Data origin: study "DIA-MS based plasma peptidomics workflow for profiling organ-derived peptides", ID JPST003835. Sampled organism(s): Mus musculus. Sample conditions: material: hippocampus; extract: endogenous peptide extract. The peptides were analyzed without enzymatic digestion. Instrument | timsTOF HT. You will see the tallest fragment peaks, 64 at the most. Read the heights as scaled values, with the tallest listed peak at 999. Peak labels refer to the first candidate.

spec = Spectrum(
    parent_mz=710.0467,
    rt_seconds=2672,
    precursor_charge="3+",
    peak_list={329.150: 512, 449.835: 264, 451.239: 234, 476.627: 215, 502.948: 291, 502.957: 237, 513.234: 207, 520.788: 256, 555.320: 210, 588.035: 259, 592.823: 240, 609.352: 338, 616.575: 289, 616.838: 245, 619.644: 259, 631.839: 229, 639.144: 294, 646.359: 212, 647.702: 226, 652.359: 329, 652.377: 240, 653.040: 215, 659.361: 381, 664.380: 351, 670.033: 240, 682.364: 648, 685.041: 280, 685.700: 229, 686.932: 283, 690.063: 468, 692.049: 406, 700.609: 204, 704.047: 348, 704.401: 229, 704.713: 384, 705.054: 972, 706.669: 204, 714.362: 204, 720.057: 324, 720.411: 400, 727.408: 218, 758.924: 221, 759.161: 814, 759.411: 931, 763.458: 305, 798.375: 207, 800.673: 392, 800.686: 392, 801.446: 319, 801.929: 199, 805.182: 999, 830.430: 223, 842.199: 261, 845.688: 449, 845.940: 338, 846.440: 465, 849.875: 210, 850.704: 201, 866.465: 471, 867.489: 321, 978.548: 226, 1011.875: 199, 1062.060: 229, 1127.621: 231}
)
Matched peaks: 609.352 -> y16³⁺, 631.839 -> b10²⁺, 646.359 -> y6-H2O, 664.380 -> y6, 682.364 -> b11²⁺, 704.047 -> precursor-H2O³⁺, 727.408 -> y13-H2O²⁺, 866.465 -> y8
Candidates:
1) [Acetyl]-MEQLLRAQLHTTTLRAFG (low, 45%)
Precursor neutral mass: 2127.118 Da